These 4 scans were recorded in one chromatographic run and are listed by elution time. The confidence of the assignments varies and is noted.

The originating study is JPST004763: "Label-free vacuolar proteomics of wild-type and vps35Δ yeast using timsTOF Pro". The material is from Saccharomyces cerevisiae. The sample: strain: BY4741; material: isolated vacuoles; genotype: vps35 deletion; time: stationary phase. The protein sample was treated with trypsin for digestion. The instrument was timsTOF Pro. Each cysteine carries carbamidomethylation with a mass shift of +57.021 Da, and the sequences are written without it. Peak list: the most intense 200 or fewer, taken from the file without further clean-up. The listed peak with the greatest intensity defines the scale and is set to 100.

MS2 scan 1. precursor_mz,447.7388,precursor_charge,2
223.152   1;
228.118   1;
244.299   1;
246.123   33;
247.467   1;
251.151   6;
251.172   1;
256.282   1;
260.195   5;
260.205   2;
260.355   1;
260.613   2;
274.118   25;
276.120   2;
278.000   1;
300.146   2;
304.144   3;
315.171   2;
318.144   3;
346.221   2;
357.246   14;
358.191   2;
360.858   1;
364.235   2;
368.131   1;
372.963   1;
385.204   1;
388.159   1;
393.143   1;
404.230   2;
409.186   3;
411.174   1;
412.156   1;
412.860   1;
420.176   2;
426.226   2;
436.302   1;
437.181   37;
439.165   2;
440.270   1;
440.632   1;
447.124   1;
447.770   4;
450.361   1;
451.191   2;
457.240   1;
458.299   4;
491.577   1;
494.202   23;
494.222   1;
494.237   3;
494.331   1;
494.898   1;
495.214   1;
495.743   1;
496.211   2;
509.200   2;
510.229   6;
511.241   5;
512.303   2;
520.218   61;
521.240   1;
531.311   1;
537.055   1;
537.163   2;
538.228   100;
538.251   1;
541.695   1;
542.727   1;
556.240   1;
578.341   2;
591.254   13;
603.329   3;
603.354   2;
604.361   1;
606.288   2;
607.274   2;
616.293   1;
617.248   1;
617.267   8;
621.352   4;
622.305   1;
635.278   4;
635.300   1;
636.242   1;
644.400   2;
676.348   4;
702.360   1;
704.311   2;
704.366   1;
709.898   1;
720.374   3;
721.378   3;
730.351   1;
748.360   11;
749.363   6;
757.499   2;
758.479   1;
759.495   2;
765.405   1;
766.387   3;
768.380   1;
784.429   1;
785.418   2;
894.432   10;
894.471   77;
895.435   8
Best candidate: no peptide assigned

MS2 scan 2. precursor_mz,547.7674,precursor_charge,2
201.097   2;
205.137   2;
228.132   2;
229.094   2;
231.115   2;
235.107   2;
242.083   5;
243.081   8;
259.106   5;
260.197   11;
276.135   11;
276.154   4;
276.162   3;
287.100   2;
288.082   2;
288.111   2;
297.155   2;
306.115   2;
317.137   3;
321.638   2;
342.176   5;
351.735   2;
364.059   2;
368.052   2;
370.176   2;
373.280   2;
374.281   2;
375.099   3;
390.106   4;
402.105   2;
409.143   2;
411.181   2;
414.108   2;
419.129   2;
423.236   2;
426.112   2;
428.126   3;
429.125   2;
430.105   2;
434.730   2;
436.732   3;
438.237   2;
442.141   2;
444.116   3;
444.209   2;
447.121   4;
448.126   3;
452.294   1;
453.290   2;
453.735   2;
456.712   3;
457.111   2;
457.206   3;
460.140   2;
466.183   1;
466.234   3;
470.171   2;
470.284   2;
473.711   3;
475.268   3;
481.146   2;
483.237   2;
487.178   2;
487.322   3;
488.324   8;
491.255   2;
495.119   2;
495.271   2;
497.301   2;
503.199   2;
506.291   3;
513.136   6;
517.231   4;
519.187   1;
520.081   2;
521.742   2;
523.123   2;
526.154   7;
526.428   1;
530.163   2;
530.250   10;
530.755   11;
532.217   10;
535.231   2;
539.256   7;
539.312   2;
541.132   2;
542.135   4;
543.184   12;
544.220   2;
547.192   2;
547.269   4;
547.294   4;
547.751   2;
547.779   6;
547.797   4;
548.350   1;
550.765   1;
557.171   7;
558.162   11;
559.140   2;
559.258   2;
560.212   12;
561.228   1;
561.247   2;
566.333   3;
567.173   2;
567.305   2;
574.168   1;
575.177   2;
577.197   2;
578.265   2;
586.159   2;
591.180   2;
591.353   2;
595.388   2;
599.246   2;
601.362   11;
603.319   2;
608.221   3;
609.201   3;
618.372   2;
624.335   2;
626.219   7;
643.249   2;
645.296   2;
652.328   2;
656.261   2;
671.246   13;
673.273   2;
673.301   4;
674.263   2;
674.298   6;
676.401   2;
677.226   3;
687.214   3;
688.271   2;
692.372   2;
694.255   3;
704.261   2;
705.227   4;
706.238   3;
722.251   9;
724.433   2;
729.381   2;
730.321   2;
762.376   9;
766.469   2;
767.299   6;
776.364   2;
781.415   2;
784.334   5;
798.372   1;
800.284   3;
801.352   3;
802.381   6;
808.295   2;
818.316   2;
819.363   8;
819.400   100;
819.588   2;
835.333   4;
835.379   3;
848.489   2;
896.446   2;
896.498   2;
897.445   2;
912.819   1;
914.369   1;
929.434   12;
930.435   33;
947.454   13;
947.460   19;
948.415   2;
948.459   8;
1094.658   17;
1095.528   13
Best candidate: not identified

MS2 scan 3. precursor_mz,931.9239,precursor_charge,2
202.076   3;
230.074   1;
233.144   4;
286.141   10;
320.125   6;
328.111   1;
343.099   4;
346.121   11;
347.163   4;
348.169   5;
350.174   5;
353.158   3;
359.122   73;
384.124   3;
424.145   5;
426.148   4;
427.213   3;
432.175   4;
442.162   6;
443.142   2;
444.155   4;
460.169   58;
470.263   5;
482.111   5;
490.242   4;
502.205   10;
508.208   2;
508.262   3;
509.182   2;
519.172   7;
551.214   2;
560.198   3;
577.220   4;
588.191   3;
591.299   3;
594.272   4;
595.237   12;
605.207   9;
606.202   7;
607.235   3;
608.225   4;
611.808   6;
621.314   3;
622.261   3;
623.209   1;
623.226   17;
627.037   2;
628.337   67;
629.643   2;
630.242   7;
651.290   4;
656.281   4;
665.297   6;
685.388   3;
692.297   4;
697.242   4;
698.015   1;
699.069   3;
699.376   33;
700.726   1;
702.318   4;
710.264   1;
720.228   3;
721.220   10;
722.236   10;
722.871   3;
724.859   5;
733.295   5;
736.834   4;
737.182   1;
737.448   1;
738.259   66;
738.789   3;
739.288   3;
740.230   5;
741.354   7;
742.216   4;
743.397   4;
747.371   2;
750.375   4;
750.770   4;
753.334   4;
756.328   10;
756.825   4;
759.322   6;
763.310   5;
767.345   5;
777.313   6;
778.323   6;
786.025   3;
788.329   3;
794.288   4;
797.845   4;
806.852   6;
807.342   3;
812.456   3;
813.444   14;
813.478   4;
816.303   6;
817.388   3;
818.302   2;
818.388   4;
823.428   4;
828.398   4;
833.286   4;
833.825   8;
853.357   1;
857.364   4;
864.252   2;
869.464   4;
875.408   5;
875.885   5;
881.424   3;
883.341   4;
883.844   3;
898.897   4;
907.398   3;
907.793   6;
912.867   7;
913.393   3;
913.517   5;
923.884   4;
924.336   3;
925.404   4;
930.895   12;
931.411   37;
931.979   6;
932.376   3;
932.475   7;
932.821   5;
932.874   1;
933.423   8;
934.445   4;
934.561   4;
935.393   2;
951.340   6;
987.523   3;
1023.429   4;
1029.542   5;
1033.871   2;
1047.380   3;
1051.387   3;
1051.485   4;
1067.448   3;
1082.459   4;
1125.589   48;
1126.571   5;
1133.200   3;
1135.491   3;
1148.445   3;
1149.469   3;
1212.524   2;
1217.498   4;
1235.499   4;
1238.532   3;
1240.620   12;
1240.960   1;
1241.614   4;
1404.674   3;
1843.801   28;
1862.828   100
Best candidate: unknown

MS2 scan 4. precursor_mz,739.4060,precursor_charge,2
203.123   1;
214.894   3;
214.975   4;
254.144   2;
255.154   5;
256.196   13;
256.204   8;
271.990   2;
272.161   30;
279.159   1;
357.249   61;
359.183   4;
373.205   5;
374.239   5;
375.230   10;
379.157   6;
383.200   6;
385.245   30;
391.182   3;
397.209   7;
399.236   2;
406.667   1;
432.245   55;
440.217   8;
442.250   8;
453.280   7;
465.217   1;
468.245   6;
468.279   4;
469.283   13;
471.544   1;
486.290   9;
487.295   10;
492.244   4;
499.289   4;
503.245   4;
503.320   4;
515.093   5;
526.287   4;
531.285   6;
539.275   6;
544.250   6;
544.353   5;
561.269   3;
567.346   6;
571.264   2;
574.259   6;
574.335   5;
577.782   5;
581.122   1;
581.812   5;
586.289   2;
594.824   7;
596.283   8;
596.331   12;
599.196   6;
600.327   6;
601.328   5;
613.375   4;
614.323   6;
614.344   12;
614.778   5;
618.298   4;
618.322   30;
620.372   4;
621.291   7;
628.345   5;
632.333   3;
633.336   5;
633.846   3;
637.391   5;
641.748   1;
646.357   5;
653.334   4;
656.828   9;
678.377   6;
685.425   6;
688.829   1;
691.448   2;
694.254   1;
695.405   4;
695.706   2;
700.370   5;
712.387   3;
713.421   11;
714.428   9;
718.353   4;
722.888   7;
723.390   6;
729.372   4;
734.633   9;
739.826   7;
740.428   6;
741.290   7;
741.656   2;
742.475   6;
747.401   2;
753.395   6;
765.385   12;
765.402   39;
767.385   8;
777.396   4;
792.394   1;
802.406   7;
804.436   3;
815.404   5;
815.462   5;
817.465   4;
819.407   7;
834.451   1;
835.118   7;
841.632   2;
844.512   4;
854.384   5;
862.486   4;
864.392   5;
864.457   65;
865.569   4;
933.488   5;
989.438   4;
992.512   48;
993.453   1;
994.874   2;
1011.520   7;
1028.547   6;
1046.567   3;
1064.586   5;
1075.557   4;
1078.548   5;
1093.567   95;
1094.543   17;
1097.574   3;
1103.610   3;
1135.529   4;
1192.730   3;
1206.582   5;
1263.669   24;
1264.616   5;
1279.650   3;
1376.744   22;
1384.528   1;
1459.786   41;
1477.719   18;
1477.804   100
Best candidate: not identified